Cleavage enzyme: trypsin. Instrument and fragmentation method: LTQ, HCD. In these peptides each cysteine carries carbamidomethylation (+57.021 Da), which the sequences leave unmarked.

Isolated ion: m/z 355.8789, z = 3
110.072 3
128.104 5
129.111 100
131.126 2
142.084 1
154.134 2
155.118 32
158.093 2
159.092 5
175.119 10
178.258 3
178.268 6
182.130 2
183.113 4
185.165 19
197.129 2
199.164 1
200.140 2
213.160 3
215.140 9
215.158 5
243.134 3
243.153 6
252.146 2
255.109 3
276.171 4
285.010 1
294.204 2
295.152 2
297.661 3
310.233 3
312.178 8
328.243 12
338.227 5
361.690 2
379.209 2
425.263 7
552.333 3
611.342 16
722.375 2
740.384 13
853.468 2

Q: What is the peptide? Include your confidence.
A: LVLEWLHR (0.99)

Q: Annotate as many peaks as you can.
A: [(110.07, "imm(H)"), (158.09, "y1-NH3"), (159.09, "imm(W)"), (175.12, "y1"), (185.17, "a2"), (213.16, "b2"), (295.15, "y2-NH3"), (297.66, "y4-NH3 2+"), (312.18, "y2"), (361.69, "y5-H2O 2+"), (425.26, "y3"), (611.34, "y4"), (722.38, "y5-H2O"), (740.38, "y5"), (853.47, "y6")]

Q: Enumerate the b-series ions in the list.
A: b2.

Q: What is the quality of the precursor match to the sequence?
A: The error is +1.7 ppm, given a calculated m/z of 355.8783.

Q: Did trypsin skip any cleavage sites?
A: No missed cleavages.

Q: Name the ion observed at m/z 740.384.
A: The ion observed at m/z 740.384 is y5. It represents the last 5 residues (EWLHR), charge 1+.